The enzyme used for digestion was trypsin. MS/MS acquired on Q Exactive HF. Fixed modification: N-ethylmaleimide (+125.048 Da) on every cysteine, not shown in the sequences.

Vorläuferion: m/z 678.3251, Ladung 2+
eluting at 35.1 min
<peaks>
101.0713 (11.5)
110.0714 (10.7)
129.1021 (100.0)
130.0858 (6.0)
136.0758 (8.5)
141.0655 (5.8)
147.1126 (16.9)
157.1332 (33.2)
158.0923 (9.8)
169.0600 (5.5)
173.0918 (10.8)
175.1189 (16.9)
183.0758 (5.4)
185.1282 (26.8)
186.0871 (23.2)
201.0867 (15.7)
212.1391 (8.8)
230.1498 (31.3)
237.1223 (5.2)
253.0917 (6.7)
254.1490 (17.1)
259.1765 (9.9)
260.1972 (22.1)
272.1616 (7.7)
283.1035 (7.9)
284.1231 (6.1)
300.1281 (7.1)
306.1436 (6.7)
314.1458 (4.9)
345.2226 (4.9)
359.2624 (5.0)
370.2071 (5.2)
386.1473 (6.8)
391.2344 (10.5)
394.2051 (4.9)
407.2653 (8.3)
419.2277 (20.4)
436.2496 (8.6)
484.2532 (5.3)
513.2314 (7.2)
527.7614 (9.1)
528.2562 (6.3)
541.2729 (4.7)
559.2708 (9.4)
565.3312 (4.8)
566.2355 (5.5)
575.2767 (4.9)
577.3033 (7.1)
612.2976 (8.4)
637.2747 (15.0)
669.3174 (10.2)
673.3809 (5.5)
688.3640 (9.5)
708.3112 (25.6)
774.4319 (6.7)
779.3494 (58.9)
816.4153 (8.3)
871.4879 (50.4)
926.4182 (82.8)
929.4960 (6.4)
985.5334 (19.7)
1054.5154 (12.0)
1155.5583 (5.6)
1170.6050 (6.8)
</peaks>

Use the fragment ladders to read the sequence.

Precursor m/z = 678.3251, charge = 2+, neutral mass = 1354.636 Da.

The y ladder begins at 19.018 (water plus a proton) and is read from the C-terminus:
y1 175.1189: +156.1011 = R
y3 566.2355: +391.1166 = a mass that would fit C(+125.05) + Y
y4 637.2747: +71.0392 = A
y5 708.3112: +71.0365 = A
y6 779.3494: +71.0382 = A
y7 926.4182: +147.0688 = F
y8 1054.5154: +128.0972 = K
y9 1155.5583: +101.0429 = T
What remains between the final y ion and the whole peptide (MH+)? 200.08 = a mass that would fit A + E

b series from the N-terminal end, starting value H+ (1.007):
b2 201.0867: +200.0794 = a mass that would fit A + E
b 577.3033: +376.2166 = an unassigned stretch

Together the steps give <gap 200.0794>TKFAAA<gap 391.1166>R, with each open stretch written as its mass.

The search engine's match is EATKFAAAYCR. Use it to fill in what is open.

EA weighs 200.080, for the gap of 200.0794.
YC[Nethylmaleimide] weighs 391.120, for the gap of 391.1166.
The whole peptide comes to 1354.634 Da, against 1354.636 measured.

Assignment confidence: very high
Peak labels: [(136.0758, "imm Y"), (158.0923, "y1-NH3"), (173.0918, "a2"), (175.1189, "y1"), (183.0758, "b2-H2O"), (201.0867, "b2"), (284.1231, "b3-H2O"), (306.1436, "internal-AAY"), (386.1473, "y2-NH3"), (527.7614, "y8^2"), (566.2355, "y3"), (577.3033, "b5"), (637.2747, "y4"), (669.3174, "precursor-H2O^2"), (708.3112, "y5"), (779.3494, "y6"), (926.4182, "y7"), (1054.5154, "y8"), (1155.5583, "y9")]